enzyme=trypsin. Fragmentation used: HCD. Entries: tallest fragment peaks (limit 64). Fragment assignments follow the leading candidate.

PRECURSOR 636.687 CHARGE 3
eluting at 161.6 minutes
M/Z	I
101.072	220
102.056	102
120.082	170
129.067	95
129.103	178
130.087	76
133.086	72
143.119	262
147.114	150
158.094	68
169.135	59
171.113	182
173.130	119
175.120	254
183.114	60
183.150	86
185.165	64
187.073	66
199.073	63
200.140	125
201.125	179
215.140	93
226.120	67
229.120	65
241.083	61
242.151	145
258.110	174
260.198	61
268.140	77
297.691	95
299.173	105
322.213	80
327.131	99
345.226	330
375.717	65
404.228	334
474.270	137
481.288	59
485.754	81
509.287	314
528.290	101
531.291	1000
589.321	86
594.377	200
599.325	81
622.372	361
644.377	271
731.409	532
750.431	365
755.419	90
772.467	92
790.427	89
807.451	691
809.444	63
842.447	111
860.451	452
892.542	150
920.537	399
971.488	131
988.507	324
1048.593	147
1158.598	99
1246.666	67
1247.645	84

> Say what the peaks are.
y1 175.120; y3 345.226; y4 474.270; y5 531.291; y6 644.377; y7 731.409; y8 860.451; y9 988.507; b2 268.140; b4 509.287; b5 622.372; b6 750.431; b6^2+ 375.717; b7 807.451; b7^2+ 404.228; b8 920.537; b9 1048.593; b10^2+ 589.321; y1-NH3 158.094; y8-H2O 842.447; y9-NH3 971.488; y9-H2O^2+ 485.754; y14-H2O^2+ 755.419; b7-NH3 790.427; b11-H2O 1246.666; b11-NH3 1247.645; a4 481.288; a5 594.377; a8 892.542; GL-CO internal 143.119; GL internal 171.113; SL-CO internal 173.130; SL-H2O internal 183.114; GE internal 187.073; SL internal 201.125; LQ internal 242.151; QE internal 258.110; IQG internal 299.173; imm(Q) 101.072; imm(E) 102.056

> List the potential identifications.
[Gln->pyro-Glu]-QRLQIQGLQESLGEGIR 0.99

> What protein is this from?
Glycine N-acyltransferase-like protein 1 (GLYATL1, Q969I3), residues 99 to 115.

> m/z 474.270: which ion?
Peak at m/z 474.270, assigned y4: the last 4 residues (EGIR), charge 1+.